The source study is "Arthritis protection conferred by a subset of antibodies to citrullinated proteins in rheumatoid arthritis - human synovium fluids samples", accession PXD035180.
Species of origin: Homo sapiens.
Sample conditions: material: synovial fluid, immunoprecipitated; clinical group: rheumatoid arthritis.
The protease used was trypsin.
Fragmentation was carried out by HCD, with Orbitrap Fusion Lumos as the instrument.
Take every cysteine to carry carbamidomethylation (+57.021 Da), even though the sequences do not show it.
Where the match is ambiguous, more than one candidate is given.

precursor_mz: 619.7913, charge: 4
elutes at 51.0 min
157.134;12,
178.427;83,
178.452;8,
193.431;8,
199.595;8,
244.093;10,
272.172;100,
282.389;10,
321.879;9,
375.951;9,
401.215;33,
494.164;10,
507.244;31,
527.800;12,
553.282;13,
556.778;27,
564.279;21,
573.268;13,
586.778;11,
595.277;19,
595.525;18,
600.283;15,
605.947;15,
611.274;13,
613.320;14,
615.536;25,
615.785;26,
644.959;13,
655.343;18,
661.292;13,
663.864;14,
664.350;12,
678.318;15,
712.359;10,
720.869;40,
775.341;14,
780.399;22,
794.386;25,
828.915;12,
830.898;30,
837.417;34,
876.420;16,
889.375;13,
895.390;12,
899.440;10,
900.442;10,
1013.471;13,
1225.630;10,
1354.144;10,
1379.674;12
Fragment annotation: 272.17 y2 +PR; 401.22 y3 +E; 564.28 y4 +Y; 678.32 y5 +N; 775.34 y6 +N(-nh3); 889.38 y7 +N; 244.09 b2 +DQ; 876.42 b7; 1013.47 b8 +H; 507.24 b8(2+); 556.78 b9(2+) +V; 1225.63 b10 +I; 613.32 b10(2+); 720.87 b12(2+) +TN; 794.39 b13(2+) +M(ox); 600.28 b15(3+) +NN(-nh3); 661.29 y5-NH3; 712.36 b12-NH3(2+); 615.54 parent-NH3(4+); 615.79 parent-NH3(4+) M+1
Peptide candidates: {"DQTIRFDHVITNM(ox)NN(-nh3)NYEPR": 0.40, "DQTIRFDHVITNM(ox)NNN(-nh3)YEPR": 0.30, "DQTIRFDHVITNM(ox)N(-nh3)NNYEPR": 0.05}
The doubt is over which residue is modified.
Precursor neutral mass: 2475.136 Da